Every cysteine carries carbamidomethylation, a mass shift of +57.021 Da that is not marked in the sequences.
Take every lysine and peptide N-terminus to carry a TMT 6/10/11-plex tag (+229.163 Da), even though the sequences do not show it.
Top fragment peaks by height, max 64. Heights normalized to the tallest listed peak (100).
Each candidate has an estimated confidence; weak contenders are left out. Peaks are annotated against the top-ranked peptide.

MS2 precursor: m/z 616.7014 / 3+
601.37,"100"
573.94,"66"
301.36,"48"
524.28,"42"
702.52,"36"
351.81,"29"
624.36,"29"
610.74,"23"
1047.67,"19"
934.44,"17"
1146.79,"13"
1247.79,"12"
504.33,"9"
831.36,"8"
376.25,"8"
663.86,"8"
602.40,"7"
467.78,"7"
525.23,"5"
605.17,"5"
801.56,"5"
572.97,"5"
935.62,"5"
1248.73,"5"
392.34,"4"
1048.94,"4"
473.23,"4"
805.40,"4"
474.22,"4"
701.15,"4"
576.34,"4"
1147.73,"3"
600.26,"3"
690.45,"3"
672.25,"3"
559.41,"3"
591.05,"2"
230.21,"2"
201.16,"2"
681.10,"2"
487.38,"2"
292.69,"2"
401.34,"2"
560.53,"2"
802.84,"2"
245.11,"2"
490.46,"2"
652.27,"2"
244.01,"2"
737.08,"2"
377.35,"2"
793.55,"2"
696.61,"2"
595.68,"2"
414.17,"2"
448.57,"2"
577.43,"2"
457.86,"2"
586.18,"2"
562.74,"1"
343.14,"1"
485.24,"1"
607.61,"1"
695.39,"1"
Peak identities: 376.25 y1 +K, 504.33 y2 +Q, 601.37 y3 +P, 301.36 y3^2+, 702.52 y4 +T, 351.81 y4^2+, 801.56 y5 +V, 401.34 y5^2+, 690.45 b4, 805.40 b5 +D, 934.44 b6 +E, 467.78 b6^2+, 1047.67 b7 +L, 524.28 b7^2+, 1146.79 b8 +V, 573.94 b8^2+, 1247.79 b9 +T, 624.36 b9^2+, 487.38 y2-17, 559.41 b3-18, 610.74 parent-18^3+, 602.40 y3 iso1, 935.62 b6 iso1, 1147.73 b8 iso1, 1248.73 b9 iso1
Putative peptide: FLSIDELVTPQK
Reliability: 0.99
Close rivals: none
Modifications: only the fixed ones; Chemical formula: C80[13C]8H144N16[15N]2O24; Theoretical neutral mass: 1847.0810 Da; Bonds covered: 8 of 11; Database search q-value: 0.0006; Protein match: UDP-glycosyltransferase TURAN (PAPYR_6104, A0ABQ8ULF1); Position in protein: 422-433; Neutral mass: 1847.082 Da

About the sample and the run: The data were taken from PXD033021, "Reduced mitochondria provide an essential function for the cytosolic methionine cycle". This one is from Paratrimastix pyriformis. Proteins were cut into peptides with trypsin. Acquisition: CID on Orbitrap Fusion. Low-resolution MS/MS; allow 0.5 m/z on fragment masses.